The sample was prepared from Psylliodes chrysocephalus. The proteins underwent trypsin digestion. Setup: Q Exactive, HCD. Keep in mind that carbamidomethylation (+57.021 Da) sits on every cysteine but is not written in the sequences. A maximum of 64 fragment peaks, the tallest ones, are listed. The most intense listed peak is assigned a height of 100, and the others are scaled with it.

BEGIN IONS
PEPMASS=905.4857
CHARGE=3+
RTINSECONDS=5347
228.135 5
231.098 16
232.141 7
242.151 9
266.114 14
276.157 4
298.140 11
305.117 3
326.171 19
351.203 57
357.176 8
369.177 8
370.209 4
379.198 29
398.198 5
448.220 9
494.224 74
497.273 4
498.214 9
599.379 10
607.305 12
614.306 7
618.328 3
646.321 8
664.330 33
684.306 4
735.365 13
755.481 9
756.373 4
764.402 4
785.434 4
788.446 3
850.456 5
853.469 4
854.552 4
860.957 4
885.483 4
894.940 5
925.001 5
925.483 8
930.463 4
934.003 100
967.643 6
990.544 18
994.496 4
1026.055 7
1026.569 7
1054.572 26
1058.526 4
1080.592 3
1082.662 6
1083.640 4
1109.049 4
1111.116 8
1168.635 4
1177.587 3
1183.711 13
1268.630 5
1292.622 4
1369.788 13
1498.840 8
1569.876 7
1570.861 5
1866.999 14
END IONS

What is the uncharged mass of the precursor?
In daltons, 2713.435, from (m/z − 1.00728) × 3.

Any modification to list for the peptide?
Yes, the peptide carries cyclisation to pyroglutamate on the N-terminus.

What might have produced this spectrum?
[-17.0265]-QGPIDLGAIPAEAEWTDIVRPIIEK (confidence 99%)

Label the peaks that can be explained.
934.003: y16++; 494.224: b5; 351.203: a4; 664.330: b7; 379.198: b4; 1054.572: y19++; 326.171: int(PID); 990.544: y17++; 266.114: b3; 1866.999: y16; 1369.788: y11; 735.365: b8; 1183.711: y10; 607.305: b6; 298.140: int(PAE); 599.379: y5; 755.481: y6; 242.151: int(LGA); 1498.840: y12; 357.176: int(DLGA); 925.483: y16-NH3++; 369.177: int(PAEA); 1111.116: y20++; 646.321: b7-H2O; 1026.055: y18++; 1569.876: y13; 967.643: y8; 1082.662: y9; 925.001: y16-H2O++; 1058.526: b20++; 785.434: y13++; 854.552: y7; 885.483: y15++; 276.157: y2; 1168.635: y21++